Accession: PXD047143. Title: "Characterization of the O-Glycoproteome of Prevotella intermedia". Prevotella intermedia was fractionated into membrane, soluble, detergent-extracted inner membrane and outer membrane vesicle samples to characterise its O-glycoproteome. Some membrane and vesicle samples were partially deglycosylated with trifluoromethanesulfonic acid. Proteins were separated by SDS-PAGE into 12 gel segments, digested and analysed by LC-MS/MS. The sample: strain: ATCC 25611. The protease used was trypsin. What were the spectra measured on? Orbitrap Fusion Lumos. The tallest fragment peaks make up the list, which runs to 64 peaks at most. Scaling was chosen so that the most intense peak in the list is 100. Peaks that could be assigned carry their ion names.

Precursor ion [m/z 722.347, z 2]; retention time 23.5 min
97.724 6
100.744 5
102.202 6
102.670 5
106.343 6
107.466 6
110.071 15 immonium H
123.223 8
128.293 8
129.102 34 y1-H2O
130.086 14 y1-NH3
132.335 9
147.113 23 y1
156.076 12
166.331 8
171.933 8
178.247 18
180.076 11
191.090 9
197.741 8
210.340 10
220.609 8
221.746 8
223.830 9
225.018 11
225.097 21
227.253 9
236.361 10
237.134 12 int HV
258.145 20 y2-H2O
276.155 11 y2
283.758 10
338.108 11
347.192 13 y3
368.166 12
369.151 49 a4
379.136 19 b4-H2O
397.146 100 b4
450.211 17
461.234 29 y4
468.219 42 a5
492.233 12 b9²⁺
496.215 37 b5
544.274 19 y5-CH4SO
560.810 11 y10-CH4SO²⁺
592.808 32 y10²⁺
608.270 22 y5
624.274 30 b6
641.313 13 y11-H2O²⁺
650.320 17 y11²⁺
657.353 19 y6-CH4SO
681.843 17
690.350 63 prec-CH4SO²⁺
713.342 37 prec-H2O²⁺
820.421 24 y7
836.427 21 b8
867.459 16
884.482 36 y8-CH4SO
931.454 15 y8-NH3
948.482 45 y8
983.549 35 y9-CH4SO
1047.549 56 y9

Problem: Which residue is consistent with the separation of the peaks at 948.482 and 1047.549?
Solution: The residue matching the gap of 99.067 is valine (V), residue mass 99.068.

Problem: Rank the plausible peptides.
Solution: SGN(+0.98)HVQVIM(+15.99)NAEK, 99%

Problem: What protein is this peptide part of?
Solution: Peptidase M16 (CUC04_10990, A0A2G9IDH9), residues 924 to 936 (not unique: other genes encoding it, 13).

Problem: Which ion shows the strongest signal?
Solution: Identity of m/z 397.146: b4 - the first 4 residues (SGNH), charge 1+.

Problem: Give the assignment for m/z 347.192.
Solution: That peak, m/z 347.192, is y3: the last 3 residues (AEK), charge 1+.